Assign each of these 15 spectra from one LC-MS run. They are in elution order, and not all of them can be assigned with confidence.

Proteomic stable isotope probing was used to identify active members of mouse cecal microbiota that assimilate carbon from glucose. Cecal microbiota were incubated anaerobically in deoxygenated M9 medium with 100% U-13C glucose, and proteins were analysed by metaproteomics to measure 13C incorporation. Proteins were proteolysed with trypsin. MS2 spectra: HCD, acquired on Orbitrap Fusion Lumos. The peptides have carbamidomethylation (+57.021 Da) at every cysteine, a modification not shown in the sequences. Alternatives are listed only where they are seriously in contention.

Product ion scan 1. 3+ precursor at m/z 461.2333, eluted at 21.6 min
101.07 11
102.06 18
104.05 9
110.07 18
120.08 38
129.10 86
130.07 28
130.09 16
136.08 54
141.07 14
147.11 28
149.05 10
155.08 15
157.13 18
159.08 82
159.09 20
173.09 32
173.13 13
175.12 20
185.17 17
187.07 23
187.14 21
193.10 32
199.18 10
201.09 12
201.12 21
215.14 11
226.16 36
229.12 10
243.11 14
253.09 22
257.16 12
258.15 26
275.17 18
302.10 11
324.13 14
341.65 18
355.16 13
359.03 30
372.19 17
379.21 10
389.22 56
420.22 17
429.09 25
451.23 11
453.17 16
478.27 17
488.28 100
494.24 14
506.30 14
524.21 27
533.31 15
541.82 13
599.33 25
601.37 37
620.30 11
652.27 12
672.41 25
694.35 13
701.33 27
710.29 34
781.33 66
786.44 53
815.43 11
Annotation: 147.11 y1, 275.17 y2, 389.22 y3, 488.28 y4, 601.37 y5, 672.41 y6, 201.09 b2, 453.17 b4, 524.21 b5, 710.29 b6, 781.33 b7, 129.10 y1-18, 130.09 y1-17, 257.16 y2-18, 258.15 y2-17, 372.19 y3-17, 173.09 a2, 324.13 internal DHA, 101.07 imm(Q), 102.06 imm(E), 110.07 imm(H), 159.09 imm(W)
Putative IDs:
- AEDHAWAIVNQK	almost certain, 99%
Explained intensity: 44%
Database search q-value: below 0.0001

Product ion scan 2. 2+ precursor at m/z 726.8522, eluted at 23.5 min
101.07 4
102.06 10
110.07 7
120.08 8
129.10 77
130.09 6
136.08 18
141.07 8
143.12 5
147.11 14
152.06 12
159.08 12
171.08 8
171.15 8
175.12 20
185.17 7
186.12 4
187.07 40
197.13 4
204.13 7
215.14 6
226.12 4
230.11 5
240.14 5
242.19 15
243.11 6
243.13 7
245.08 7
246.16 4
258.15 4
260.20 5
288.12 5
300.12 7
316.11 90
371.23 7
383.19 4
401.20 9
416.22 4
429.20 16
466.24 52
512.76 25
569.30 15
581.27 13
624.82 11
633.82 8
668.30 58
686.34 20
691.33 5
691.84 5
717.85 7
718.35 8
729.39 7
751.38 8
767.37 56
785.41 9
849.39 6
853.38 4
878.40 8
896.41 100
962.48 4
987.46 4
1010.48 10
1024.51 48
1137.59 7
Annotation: 175.12 y1, 246.16 y2, 466.24 y4, 581.27 y5, 668.30 y6, 767.37 y7, 896.41 y8, 1024.51 y9, 512.76 y9(2+), 1137.59 y10, 569.30 y10(2+), 633.82 y11(2+), 691.33 y12(2+), 187.07 b2, 316.11 b3, 429.20 b4, 686.34 b6, 785.41 b7, 987.46 b9, 878.40 y8-18, 624.82 y11-18(2+), 159.08 a2, 288.12 a3, 401.20 a4, 717.85 precursor-18(2+), 215.14 internal EL-28, 240.14 internal KE-18, 242.19 internal LK, 243.13 internal EL, 245.08 internal DE, 258.15 internal KE, 371.23 internal ELK, 102.06 imm(E), 136.08 imm(Y), 691.84 y12(2+)+i, 718.35 precursor-18(2+)+i
Putative IDs:
- ADELKEVSDGYAR	almost certain, 99%
Explained intensity: 74%
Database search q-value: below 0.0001

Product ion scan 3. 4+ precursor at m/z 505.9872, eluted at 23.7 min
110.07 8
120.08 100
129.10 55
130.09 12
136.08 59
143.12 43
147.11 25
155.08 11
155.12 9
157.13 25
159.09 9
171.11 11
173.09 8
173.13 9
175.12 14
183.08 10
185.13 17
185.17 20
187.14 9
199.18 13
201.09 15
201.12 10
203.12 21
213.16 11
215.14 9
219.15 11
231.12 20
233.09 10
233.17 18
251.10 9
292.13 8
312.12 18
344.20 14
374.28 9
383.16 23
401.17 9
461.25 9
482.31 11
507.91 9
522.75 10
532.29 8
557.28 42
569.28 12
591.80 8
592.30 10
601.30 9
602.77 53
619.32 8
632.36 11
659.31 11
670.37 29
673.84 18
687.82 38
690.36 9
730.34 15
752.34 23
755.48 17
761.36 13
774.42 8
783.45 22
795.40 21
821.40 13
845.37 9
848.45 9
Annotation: 147.11 y1, 374.28 y3, 522.75 y9(2+), 602.77 y10(2+), 659.31 y11(2+), 687.82 y12(2+), 761.36 y13(2+), 507.91 y13(3+), 201.09 b2, 401.17 b4, 129.10 y1-18, 130.09 y1-17, 183.08 b2-18, 312.12 b3-18, 383.16 b4-18, 173.09 a2, 110.07 imm(H), 120.08 imm(F)
Putative IDs:
- EAEAVFGICSDHSEDVKK	almost certain, 99%
Explained intensity: 38%
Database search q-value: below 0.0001

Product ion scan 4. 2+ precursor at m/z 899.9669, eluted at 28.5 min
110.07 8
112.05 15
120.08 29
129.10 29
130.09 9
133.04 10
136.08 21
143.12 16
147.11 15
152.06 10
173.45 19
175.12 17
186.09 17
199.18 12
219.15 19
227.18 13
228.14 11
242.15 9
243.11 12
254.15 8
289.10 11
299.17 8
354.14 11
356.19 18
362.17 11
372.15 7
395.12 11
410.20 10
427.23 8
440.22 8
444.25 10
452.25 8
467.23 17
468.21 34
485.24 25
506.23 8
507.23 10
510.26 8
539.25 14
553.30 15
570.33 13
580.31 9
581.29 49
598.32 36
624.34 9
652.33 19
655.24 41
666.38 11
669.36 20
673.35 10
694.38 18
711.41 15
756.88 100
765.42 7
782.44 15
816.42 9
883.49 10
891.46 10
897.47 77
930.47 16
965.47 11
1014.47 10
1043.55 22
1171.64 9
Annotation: 175.12 y1, 816.42 y7, 930.47 y8, 1043.55 y9, 1171.64 y10, 186.09 b2, 299.17 b3, 410.20 b4-18, 891.46 precursor-17(2+)
Putative IDs:
- ANLEAEKLNAQAEIER	highly likely, 90%
Explained intensity: 11%
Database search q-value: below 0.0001

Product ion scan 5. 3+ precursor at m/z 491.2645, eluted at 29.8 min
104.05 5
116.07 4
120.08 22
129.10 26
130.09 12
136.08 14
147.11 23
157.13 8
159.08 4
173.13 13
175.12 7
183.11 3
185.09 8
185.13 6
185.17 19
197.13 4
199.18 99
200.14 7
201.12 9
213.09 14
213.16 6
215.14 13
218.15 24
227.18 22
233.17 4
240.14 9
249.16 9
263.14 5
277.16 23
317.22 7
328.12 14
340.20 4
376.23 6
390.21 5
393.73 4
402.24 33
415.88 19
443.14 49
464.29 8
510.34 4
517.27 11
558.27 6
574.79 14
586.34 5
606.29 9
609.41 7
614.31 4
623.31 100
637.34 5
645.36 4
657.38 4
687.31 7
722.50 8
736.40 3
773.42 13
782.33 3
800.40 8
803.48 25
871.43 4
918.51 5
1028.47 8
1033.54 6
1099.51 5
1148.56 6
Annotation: 147.11 y1, 218.15 y2, 317.22 y3, 464.29 y4, 803.48 y7, 402.24 y7(2+), 918.51 y8, 1033.54 y9, 517.27 y9(2+), 1148.56 y10, 574.79 y10(2+), 623.31 y11(2+), 415.88 y11(3+), 227.18 b2, 129.10 y1-18, 130.09 y1-17, 200.14 y2-18, 201.12 y2-17, 393.73 y7-17(2+), 614.31 y11-18(2+), 199.18 a2, 736.40 precursor(2+), 185.09 internal PD-28, 213.09 internal PD, 328.12 internal PDD, 340.20 internal PNK, 390.21 internal NKF, 443.14 internal PDDD, 586.34 internal PNKFV, 657.38 internal PNKFVA, 120.08 imm(F)
Putative IDs:
- LLPDDDPNKFVAK	almost certain, 99%
Explained intensity: 70%
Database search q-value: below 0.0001

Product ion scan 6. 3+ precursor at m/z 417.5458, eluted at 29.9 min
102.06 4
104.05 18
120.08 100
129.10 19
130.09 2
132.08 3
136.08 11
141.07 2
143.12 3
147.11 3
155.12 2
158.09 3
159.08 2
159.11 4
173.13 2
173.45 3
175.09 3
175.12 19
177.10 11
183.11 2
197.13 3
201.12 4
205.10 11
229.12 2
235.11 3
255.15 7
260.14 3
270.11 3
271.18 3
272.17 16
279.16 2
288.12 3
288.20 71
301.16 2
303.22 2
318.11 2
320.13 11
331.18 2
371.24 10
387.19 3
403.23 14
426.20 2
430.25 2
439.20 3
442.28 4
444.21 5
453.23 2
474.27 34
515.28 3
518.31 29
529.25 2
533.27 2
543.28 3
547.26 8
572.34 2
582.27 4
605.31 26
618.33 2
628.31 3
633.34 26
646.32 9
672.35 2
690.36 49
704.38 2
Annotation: 175.12 y1, 288.20 y2, 403.23 y3, 474.27 y4, 605.31 y5, 704.38 y6, 260.14 b2, 331.18 b3, 547.26 b5, 646.32 b6, 158.09 y1-17, 271.18 y2-17, 529.25 b5-18, 628.31 b6-18, 618.33 a6, 270.11 internal ASE-18, 288.12 internal ASE, 318.11 internal MAD, 387.19 internal ASEV, 102.06 imm(E), 104.05 imm(M)
Putative IDs:
- MKASEVMADLR	almost certain, 99%
Explained intensity: 38%
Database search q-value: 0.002

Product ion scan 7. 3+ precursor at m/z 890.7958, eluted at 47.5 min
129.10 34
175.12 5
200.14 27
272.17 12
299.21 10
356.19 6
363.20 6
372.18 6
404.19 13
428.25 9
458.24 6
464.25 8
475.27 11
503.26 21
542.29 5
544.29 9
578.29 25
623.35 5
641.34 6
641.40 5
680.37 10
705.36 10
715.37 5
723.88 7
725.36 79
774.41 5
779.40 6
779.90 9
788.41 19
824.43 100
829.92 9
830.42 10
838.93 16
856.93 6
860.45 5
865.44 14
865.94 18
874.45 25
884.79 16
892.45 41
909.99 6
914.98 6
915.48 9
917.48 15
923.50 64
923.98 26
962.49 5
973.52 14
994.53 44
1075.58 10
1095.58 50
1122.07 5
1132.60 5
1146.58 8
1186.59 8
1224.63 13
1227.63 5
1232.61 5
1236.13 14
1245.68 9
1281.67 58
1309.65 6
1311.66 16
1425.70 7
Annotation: 175.12 y1, 363.20 y3, 464.25 y4, 578.29 y5, 725.36 y6, 824.43 y7, 923.50 y8, 994.53 y9, 1095.58 y10, 1224.63 y11, 1311.66 y12, 1425.70 y13, 1122.07 y20(2+), 1186.59 y21(2+), 1236.13 y22(2+), 200.14 b2, 299.21 b3, 428.25 b4, 542.29 b5, 705.36 b6, 962.49 b8, 1075.58 b9, 1132.60 b10, 1245.68 b11, 623.35 b11(2+), 680.37 b12(2+), 723.88 b13(2+), 788.41 b14(2+), 838.93 b15(2+), 874.45 b16(2+), 923.98 b17(2+), 973.52 b18(2+), 1227.63 y22-17(2+), 715.37 b13-17(2+), 779.40 b14-18(2+), 779.90 b14-17(2+), 829.92 b15-18(2+), 830.42 b15-17(2+), 865.44 b16-18(2+), 865.94 b16-17(2+), 914.98 b17-18(2+), 915.48 b17-17(2+), 884.79 precursor-18(3+)
Putative IDs:
- AKVENYKELGLNSETAVVFNTTSR	almost certain, 99%
Explained intensity: 73%
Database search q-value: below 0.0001
Further peaks fit a co-eluting peptide: ELEVYGTAPGDYPLQK, 2+, precursor 890.44. Ions: 372.18 b3, 917.48 y8, 1146.58 y11, 1309.65 y12

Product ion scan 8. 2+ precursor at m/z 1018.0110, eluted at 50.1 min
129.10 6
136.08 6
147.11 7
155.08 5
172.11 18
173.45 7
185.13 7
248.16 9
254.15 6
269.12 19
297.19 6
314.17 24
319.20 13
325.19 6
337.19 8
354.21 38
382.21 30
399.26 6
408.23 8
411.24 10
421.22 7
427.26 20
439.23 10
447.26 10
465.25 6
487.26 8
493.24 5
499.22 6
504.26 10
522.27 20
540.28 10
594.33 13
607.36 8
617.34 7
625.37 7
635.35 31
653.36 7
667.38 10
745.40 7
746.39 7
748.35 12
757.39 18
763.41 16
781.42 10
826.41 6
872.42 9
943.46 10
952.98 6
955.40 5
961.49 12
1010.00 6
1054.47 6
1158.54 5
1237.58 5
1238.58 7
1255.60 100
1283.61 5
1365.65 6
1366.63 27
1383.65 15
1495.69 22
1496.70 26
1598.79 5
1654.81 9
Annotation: 955.40 y7, 1054.47 y8, 1283.61 y10, 1495.69 y12, 748.35 y12(2+), 185.13 b2, 314.17 b3, 427.26 b4, 399.26 a4
Putative IDs:
- LAELLPDTKVEFCNETR	highly likely, 90%
Explained intensity: 13%
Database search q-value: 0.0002
Further peaks fit a co-eluting peptide: GGPGLGTIQPSQADYFQATK, 2+, precursor 1018.51. Ions: 147.11 y1, 248.16 y2, 269.12 b4, 319.20 y3, 382.21 b5, 439.23 b6, 447.26 y4, 540.28 b7, 594.33 y5, 653.36 b8, 757.39 y6, 781.42 b9, 872.42 y7, 943.46 y8, 1158.54 y10, 1255.60 y11, 1383.65 y12, 1654.81 y15

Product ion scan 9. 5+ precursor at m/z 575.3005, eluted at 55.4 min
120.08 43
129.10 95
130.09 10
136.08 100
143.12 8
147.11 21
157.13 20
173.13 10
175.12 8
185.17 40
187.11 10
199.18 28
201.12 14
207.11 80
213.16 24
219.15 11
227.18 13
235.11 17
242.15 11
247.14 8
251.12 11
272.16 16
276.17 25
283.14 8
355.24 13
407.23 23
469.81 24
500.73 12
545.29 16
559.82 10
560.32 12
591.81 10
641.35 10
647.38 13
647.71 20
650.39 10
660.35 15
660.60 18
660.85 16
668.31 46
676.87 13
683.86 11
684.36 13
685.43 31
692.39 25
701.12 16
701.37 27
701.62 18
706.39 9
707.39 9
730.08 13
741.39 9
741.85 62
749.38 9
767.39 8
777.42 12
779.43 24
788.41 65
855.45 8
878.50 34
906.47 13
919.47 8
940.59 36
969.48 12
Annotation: 147.11 y1, 407.23 y3, 559.82 y10(2+), 641.35 y11(2+), 676.87 y12(2+), 741.39 y13(2+), 855.45 y15(2+), 788.41 y21(3+), 235.11 b2, 129.10 y1-18, 130.09 y1-17, 207.11 a2, 120.08 imm(F), 136.08 imm(Y), 560.32 y10(2+)+i
Putative IDs:
- AYFKPEGEKLDLEAYNAGDKILPYK	highly likely, 90%
Explained intensity: 37%
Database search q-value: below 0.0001
Further peaks fit a co-eluting peptide: TGIVEFATALK, 2+, precursor 575.33. Ions: 272.16 b3, 650.39 y6, 779.43 y7, 878.50 y8

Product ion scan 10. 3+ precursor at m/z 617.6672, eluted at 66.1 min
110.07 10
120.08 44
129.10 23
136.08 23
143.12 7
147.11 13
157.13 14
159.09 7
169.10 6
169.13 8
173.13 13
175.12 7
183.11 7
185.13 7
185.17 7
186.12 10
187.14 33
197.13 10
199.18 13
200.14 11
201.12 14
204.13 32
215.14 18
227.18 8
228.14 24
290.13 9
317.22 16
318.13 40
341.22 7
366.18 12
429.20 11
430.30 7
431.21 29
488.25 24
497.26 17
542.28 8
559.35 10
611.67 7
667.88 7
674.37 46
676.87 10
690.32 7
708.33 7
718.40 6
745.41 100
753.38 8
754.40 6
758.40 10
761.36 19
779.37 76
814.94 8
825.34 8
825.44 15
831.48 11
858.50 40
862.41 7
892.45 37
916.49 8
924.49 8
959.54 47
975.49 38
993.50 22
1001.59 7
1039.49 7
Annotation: 147.11 y1, 204.13 y2, 317.22 y3, 430.30 y4, 559.35 y5, 674.37 y6, 745.41 y7, 858.50 y8, 959.54 y9, 366.18 b3, 708.33 b7, 779.37 b8, 892.45 b9, 993.50 b10, 497.26 b10(2+), 129.10 y1-18, 186.12 y2-18, 690.32 b7-18, 761.36 b8-18, 975.49 b10-18, 488.25 b10-18(2+), 201.12 a2, 611.67 precursor-18(3+), 157.13 internal AI-28, 185.13 internal AI, 187.14 internal IT-28, 197.13 internal IT-18, 199.18 internal LI-28, 215.14 internal IT, 227.18 internal LI, 429.20 internal LADE, 110.07 imm(H)
Putative IDs:
- LDHPSGTAITLADELIGK	almost certain, 99%
Explained intensity: 66%
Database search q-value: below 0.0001

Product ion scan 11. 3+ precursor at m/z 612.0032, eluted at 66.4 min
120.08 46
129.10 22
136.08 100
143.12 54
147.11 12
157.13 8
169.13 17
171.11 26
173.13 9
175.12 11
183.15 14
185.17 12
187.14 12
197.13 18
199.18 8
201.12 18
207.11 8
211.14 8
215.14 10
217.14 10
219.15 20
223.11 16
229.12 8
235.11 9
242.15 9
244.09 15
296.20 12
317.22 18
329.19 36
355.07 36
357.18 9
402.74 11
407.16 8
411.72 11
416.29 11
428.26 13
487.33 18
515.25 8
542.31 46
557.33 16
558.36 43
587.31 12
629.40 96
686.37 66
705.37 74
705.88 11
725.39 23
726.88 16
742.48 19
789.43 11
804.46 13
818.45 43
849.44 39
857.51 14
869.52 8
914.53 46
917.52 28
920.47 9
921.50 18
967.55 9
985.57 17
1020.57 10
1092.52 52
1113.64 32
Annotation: 147.11 y1, 317.22 y3, 416.29 y4, 487.33 y5, 558.36 y6, 629.40 y7, 742.48 y8, 857.51 y9, 914.53 y10, 985.57 y11, 587.31 b5, 686.37 b6, 849.44 b7, 920.47 b8, 1092.52 b10, 129.10 y1-18, 967.55 y11-18, 242.15 internal AAV, 244.09 internal AGD, 357.18 internal AGDI, 407.16 internal YAGD, 136.08 imm(Y)
Putative IDs:
- KEISEVYAGDIAAAVGLK	almost certain, 99%
Explained intensity: 44%
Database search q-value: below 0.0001

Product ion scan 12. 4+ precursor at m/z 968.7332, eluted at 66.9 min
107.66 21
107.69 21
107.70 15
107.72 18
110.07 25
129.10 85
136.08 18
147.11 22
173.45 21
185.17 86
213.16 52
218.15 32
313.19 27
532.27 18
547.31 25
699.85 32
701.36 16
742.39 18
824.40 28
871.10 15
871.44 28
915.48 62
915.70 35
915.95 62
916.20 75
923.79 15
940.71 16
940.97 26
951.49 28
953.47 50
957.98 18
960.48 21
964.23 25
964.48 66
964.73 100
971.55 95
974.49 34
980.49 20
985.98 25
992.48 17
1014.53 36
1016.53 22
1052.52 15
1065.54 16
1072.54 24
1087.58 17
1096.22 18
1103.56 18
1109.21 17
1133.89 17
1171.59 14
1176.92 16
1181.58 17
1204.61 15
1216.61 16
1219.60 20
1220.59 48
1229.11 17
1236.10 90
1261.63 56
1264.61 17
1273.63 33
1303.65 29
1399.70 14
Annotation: 147.11 y1, 218.15 y2, 547.31 y5, 915.48 y9, 1016.53 y10, 1103.56 y11, 1204.61 y12, 1261.63 y13, 699.85 y14(2+), 951.49 y18(2+), 1065.54 y20(2+), 1236.10 y23(2+), 824.40 y23(3+), 953.47 y27(3+), 1133.89 y32(3+), 1176.92 y33(3+), 1220.59 y34(3+), 915.70 y34(4+), 213.16 b2, 1014.53 b9, 1273.63 b12, 701.36 b13(2+), 985.98 b18(2+), 871.10 b23(3+), 923.79 b25(3+), 1109.21 b31(3+), 129.10 y1-18, 1229.11 b22-17(2+), 185.17 a2, 964.23 precursor-18(4+), 964.48 precursor-17(4+), 110.07 imm(H), 136.08 imm(Y), 871.44 b23(3+)+i, 915.95 y34(4+)+i, 916.20 y34(4+)+2i, 964.73 precursor-17(4+)+i
Putative IDs:
- LVMENALKDAGMKPEDIDYINLHGTSTPVGDISEAK	highly likely, 90%
Explained intensity: 70%
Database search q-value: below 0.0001

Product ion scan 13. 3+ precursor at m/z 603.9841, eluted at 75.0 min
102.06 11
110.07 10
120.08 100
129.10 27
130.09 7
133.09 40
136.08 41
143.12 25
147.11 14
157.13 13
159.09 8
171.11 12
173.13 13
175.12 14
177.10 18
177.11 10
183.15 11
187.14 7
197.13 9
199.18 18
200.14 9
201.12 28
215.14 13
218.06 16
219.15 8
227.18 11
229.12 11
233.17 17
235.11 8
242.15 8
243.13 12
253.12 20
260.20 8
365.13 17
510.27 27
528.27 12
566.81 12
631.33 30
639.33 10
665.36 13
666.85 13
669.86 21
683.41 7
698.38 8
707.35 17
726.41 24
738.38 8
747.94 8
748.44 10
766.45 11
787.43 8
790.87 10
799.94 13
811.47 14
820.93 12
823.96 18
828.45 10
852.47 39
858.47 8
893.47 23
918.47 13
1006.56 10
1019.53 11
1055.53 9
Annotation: 175.12 y1, 738.38 y6, 1055.53 b10-17, 219.15 a2, 102.06 imm(E), 120.08 imm(F), 136.08 imm(Y)
Putative IDs:
- VFAIAQALEEGYTIER	about even, 60%

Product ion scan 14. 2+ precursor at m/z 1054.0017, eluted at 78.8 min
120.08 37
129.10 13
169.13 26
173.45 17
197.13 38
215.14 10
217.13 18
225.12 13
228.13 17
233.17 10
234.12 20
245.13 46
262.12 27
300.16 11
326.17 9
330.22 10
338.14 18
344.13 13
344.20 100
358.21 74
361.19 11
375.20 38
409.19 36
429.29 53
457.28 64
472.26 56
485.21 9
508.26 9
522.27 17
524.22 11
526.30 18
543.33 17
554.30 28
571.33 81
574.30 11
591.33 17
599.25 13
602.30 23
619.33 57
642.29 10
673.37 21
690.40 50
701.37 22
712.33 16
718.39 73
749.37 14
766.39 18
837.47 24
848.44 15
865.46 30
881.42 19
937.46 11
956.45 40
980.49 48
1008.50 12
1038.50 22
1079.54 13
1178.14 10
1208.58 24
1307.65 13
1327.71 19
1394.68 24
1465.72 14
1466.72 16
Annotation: 937.46 y9, 1008.50 y10, 1079.54 y11, 1208.58 y12, 1307.65 y13, 1394.68 y14, 1465.72 y15, 344.13 b3, 642.29 b6, 571.33 y6-17, 881.42 b9-18, 1466.72 y15+i
Putative IDs:
- MPDLNAASVEAAMSMIAGTAR	highly likely, 90%
Explained intensity: 15%
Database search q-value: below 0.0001

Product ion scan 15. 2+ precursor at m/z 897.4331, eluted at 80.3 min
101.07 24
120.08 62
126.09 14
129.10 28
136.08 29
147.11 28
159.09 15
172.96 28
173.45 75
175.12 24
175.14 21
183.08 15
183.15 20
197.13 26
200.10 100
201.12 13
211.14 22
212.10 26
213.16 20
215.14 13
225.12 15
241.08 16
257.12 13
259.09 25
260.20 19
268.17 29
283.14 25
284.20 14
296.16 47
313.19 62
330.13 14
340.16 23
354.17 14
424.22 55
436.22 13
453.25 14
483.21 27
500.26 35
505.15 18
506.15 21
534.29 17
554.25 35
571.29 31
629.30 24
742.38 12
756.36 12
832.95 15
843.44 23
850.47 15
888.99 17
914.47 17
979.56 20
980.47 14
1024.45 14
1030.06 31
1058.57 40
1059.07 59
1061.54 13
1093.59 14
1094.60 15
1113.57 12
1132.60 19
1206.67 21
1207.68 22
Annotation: 147.11 y1, 980.47 y9, 225.12 b2, 354.17 b3, 483.21 b4, 554.25 b5, 129.10 y1-18, 197.13 a2, 101.07 imm(Q), 120.08 imm(F)
Putative IDs:
- [-17.0265]-QIEEALFNLSAEDFGK	highly likely, 90%
Explained intensity: 17%
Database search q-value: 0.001